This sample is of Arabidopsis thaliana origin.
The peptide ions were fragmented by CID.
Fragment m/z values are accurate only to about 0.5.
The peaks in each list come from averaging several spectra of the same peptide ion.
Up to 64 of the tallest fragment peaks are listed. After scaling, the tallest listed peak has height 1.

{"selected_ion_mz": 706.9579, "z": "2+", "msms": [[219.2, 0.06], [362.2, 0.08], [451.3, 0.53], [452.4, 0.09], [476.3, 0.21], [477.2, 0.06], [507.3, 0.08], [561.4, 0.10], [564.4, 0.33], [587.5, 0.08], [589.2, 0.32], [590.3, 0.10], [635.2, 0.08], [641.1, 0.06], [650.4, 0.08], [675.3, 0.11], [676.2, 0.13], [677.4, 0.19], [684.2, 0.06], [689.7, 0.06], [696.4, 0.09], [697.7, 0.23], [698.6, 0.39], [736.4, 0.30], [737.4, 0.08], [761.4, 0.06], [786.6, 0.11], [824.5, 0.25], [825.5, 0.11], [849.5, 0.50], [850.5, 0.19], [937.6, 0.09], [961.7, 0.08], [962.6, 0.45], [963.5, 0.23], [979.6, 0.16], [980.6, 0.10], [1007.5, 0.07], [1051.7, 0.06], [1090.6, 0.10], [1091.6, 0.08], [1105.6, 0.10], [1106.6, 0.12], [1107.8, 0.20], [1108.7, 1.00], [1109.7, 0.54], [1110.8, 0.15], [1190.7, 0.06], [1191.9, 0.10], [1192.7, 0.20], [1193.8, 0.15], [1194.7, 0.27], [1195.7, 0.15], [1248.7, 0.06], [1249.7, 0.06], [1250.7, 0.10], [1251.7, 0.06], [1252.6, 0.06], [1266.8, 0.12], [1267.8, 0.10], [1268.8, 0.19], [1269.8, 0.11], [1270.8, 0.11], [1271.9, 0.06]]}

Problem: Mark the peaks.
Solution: {"y1": 451.3, "y2": 564.4, "y3": 677.4, "y4": 824.5, "y5": 937.6, "y6": 1051.7, "b1": 362.2, "b2": 476.3, "b3": 589.2, "b4": 736.4, "b5": 849.5, "b6": 962.6, "a3": 561.4, "precursor-H2O++": 697.7, "y1 iso1": 452.4, "b2 iso1": 477.2, "b3 iso1": 590.3, "b4 iso1": 737.4, "y4 iso1": 825.5, "b5 iso1": 850.5, "b6 iso1": 963.5}

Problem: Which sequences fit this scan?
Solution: [iTRAQ8plex]-GNLFILK[iTRAQ8plex]
How sure: 99%

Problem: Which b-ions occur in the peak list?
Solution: b1, b2, b3, b4, b5 and b6.

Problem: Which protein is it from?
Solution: Probable plastid-lipid-associated protein 4, chloroplastic (PAP4, Q9LU85), residues 226 to 232.